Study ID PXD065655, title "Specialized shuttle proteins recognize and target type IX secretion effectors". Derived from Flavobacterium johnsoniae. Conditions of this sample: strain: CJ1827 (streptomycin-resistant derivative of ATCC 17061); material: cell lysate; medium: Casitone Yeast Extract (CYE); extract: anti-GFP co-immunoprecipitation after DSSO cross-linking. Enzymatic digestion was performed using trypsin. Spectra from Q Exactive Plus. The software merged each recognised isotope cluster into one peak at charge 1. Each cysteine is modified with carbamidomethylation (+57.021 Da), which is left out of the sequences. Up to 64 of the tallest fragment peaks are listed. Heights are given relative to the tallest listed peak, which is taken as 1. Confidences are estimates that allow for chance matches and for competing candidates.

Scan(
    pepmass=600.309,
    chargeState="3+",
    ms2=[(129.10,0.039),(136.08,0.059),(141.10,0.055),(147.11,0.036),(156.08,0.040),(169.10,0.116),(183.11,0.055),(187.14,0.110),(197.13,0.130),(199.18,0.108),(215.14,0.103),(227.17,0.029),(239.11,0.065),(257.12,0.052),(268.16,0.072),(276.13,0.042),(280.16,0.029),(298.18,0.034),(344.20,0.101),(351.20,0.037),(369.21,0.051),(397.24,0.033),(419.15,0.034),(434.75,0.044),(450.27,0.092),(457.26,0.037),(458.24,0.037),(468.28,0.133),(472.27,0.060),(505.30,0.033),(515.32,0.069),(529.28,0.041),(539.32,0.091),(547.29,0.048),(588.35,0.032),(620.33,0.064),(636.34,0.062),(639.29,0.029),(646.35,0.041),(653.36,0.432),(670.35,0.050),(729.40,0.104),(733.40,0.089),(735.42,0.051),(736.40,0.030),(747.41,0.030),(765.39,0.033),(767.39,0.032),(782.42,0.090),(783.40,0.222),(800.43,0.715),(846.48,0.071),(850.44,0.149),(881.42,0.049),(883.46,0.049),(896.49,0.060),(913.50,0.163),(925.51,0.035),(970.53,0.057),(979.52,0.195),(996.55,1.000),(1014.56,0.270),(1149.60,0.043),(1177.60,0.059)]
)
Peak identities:
y1-H2O	129.10
imm(Y)	136.08
y1	147.11
a3	298.18
y5	505.30
y6	620.33
y7	733.40
y8	846.48
Top candidate: LPDDYSYVILDIGSTK
Est. probability: 0.90
Monoisotopic mass: 1797.9036 Da | Intensity explained: 7% | Protein's organism: Flavobacterium johnsoniae | Stretches of unproven order: L1-V8, I12-T15